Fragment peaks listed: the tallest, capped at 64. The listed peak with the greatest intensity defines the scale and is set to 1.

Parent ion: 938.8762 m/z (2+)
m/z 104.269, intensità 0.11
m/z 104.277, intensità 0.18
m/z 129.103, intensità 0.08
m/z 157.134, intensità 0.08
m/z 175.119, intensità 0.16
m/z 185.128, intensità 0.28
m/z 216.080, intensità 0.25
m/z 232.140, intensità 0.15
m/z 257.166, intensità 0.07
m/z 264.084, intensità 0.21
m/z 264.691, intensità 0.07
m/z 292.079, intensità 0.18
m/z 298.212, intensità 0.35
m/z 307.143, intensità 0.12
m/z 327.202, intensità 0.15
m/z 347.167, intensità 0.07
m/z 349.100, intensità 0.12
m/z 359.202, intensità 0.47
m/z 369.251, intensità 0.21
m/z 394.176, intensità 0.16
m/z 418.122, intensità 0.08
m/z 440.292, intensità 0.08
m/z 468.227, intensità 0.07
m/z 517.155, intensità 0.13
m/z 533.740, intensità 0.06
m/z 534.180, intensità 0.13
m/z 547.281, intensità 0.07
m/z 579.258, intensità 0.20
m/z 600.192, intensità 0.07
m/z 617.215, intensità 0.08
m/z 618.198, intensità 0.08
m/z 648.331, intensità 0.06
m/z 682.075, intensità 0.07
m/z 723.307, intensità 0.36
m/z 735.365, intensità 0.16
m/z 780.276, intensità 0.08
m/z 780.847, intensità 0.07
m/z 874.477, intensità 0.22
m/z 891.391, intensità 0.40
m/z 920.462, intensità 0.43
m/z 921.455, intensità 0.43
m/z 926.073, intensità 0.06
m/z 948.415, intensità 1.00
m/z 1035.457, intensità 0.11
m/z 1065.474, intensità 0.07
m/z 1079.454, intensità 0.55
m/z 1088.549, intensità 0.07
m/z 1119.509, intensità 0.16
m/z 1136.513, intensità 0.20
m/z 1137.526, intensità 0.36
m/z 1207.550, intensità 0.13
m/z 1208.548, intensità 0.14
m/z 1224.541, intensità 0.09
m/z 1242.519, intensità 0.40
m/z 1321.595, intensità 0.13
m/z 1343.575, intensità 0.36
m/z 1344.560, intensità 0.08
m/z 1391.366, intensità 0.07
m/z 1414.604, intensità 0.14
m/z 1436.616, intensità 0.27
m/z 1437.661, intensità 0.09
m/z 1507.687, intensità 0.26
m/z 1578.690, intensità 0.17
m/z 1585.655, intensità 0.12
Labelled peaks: y2+ +C[+57.0215]K 307.143 | y3+ +S 394.176 | y5+ +GQ 579.258 | y7+ +GS 723.307 | y9+ +PA 891.391 | y10+ +G 948.415 | y11+ +M 1079.454 | y12+ +Y 1242.519 | y13+ +T 1343.575 | y14+ +A 1414.604 | y16+ +GN 1585.655 | b2+ +C[+57.0215]M 292.079 | b3+ +G 349.100 | b5+ +NA 534.180 | y1-H2O+ 129.103 | b5-NH3+ 517.155 | b6-H2O+ 617.215 | b6-NH3+ 618.198 | b7-H2O+ 780.276 | a2+ 264.084
Peptide call: C[+57.0215]MGNATYMGPAGSGQSC[+57.0215]K
ID confidence: 99%
Other contenders: none
Calculated mass: 1875.7372 Da
Error: +0.3 ppm
Intensity explained: 41%
Cleavages seen: 12 of 17

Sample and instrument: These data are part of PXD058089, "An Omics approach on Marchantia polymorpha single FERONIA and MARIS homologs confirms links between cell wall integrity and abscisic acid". The specimen is from Marchantia polymorpha. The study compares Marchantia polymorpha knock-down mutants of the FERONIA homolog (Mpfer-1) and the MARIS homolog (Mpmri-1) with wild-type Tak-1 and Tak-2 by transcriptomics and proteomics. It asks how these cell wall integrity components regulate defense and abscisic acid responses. The peptides come from proteins digested with trypsin. Spectra from Q Exactive Plus, fragmentation method HCD.